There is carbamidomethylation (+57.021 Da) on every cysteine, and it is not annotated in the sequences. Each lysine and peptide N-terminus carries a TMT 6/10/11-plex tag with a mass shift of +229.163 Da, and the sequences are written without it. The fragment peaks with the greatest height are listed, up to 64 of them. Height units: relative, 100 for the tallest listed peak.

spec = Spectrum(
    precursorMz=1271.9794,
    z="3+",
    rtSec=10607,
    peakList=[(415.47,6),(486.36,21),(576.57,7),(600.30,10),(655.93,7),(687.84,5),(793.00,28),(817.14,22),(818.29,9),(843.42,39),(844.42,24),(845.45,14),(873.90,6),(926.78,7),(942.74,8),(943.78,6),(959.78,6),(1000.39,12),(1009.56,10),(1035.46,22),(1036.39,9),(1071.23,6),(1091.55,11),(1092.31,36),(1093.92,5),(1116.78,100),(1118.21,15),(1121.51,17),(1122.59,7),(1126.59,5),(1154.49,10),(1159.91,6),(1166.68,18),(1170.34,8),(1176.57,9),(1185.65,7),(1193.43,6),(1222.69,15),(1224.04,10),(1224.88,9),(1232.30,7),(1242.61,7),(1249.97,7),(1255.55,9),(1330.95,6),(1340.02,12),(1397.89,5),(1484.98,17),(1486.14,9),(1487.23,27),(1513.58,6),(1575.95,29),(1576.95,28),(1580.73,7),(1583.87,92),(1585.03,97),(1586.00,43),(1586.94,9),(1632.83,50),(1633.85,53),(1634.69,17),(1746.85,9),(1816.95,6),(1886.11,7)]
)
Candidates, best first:
  ACDGPIPGSTWLVPGFIAIGPSPATLSDSSETIDR (prob. 0.90)
Elemental formula: C166[13C]4H266N41[15N]O55S
Calculated monoisotopic mass: 3812.9134 Da
Error: +0.8 ppm
Intensity explained: 49%
Protein: Uncharacterized protein (PAPYR_4331, A0ABQ8US89)
Residues: 23-57
Species: Paratrimastix pyriformis
Measured neutral mass: 3812.916 Da
Residues the ladder does not order: A1-D3, G4-I6, P7-T10, W11-L12, P14-I17, P21-L26, S27-R35
Annotated peaks:
- y4-H2O+, 486.36
- b3+, 576.57
- y16++, 817.14
- b6+, 843.42
- b6+ isotope, 844.42
- y17++, 873.90
- y9+, 1009.56
- b18++, 1035.46
- b19++, 1091.55
- b21-H2O++, 1159.91
- b10+, 1185.65
- b12+, 1484.98
- b12+ isotope, 1486.14
- y15+, 1575.95
- y15+ isotope, 1576.95
- b13+, 1583.87
- b13+ isotope, 1585.03
- y16+, 1632.83
- y16+ isotope, 1633.85
- y18+, 1816.95

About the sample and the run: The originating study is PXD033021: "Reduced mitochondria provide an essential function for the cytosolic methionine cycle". Species sampled: Paratrimastix pyriformis. Sample conditions: material: cells; tmt channels: differential centrifugation subcellular fractions (LOPIT). Digestion enzyme: trypsin. Peptides were fragmented with CID and the spectra were recorded on Orbitrap Fusion. MS2 resolution: low (0.5 m/z tolerance).